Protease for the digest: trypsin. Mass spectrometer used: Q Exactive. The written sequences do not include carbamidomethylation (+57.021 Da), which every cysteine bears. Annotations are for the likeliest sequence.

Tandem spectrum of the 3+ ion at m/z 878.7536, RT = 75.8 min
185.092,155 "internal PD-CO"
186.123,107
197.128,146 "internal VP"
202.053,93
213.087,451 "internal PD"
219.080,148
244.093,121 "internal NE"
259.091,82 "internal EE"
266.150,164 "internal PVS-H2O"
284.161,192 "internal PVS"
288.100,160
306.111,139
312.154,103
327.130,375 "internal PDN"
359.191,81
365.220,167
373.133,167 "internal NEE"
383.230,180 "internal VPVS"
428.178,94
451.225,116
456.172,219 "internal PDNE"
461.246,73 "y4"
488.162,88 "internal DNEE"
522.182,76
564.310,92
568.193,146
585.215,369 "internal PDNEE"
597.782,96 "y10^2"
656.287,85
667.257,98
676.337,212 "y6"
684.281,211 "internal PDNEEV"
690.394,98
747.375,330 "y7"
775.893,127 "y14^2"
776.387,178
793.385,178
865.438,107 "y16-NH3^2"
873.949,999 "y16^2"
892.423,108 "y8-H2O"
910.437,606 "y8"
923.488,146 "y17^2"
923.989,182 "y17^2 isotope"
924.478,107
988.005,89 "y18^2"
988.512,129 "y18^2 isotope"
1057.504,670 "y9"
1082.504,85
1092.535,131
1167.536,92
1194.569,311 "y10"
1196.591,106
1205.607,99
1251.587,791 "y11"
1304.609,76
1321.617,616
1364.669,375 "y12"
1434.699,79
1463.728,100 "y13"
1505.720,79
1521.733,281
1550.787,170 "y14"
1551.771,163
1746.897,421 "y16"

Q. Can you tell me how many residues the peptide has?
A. 24 amino acid residues.

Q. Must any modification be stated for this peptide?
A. No, none.

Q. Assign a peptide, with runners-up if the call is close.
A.
1. GFPDNEEVPVSVLGHFYASQSAQR [90%]

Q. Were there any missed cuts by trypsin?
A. No.

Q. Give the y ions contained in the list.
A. y4, y6, y7, y8, y9, y10, y11, y12, y13, y14, y16, y17 and y18.

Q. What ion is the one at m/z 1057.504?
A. Identity of m/z 1057.504: y9 - the last 9 residues (FYASQSAQR), charge 1+.

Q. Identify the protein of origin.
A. Uncharacterized protein (DPMN_062237, A0A9D4HHL6), residues 16 to 39.